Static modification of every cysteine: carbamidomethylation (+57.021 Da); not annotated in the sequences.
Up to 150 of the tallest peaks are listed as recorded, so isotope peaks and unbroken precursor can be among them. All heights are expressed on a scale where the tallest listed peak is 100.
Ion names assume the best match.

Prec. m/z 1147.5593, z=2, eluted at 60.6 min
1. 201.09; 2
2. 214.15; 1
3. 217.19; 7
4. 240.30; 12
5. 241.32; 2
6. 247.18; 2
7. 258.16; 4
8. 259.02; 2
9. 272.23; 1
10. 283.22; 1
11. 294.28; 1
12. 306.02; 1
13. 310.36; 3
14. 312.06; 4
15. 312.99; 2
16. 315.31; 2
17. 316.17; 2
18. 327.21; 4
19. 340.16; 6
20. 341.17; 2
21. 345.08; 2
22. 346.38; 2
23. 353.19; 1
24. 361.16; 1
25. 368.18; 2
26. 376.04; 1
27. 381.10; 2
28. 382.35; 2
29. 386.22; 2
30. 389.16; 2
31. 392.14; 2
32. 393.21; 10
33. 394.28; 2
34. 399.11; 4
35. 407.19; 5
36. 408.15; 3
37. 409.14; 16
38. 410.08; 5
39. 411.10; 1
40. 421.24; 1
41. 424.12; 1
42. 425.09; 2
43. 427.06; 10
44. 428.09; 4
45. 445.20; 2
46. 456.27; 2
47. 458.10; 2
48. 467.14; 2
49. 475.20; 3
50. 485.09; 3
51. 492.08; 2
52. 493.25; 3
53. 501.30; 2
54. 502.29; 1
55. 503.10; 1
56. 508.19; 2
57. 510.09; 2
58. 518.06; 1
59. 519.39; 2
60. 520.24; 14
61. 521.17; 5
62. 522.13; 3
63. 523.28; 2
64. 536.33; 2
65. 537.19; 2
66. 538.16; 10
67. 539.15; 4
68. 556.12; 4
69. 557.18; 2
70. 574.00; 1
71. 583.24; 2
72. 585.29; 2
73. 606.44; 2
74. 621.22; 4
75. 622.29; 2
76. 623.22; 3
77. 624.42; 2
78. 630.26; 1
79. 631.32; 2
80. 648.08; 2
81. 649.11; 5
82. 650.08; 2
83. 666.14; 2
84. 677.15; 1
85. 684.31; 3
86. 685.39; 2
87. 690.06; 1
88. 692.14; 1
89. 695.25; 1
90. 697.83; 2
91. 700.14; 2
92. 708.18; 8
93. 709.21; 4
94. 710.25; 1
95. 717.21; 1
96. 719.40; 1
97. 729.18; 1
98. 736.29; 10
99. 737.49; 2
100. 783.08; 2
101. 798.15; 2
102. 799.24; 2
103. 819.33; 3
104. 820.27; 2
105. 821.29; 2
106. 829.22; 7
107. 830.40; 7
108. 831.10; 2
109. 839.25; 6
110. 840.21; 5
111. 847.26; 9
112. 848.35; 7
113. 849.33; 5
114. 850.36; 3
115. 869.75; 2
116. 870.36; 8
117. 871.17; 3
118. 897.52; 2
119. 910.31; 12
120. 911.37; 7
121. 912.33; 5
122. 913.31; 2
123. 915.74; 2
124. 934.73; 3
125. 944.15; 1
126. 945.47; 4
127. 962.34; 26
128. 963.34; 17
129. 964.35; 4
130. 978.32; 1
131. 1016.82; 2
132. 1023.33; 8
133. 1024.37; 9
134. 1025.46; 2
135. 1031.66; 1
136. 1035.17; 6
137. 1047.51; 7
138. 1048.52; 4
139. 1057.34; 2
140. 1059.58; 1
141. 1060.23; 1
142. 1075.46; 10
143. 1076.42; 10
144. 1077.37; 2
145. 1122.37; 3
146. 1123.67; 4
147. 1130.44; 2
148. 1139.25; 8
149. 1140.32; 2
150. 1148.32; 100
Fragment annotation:
306.02 y2
393.21 y3
522.13 y4
621.22 y5
708.18 y6
839.25 y7
910.31 y8
1023.33 y9
1122.37 y10
340.16 b3
427.06 b4
556.12 b5
684.31 b6
847.26 b7
962.34 b8
1075.46 b9
376.04 y3-NH3
821.29 y7-H2O
409.14 b4-H2O
538.16 b5-H2O
666.14 b6-H2O
829.22 b7-H2O
1057.34 b9-H2O
312.06 a3
399.11 a4
819.33 a7
394.28 y3 iso1
557.18 b5 iso1
622.29 y5 iso1
685.39 b6 iso1
709.21 y6 iso1
911.37 y8 iso1
963.34 b8 iso1
Best hit: (-17.03)-QDLSEKYDIPVLAMSVESMR
Confidence: 0.99
Modifications: cyclisation to pyroglutamate on the N-terminus; Mass error: +3.1 ppm; Bonds covered: 16 of 19; Protein's organism: Bacillus subtilis; Measured neutral mass: 2293.104 Da; Order not fixed by the main ion series: Q1-L3, M19-R20

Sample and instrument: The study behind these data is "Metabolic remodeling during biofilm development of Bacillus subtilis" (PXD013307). Derived from Bacillus subtilis subsp. subtilis NCIB 3610 = ATCC 6051 = DSM 10. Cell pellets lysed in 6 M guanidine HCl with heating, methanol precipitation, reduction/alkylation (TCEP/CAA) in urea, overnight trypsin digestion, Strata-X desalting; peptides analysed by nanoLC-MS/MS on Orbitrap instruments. Proteolysis: trypsin. Ions fragmented via HCD. MS2 resolution: low (0.5 m/z tolerance).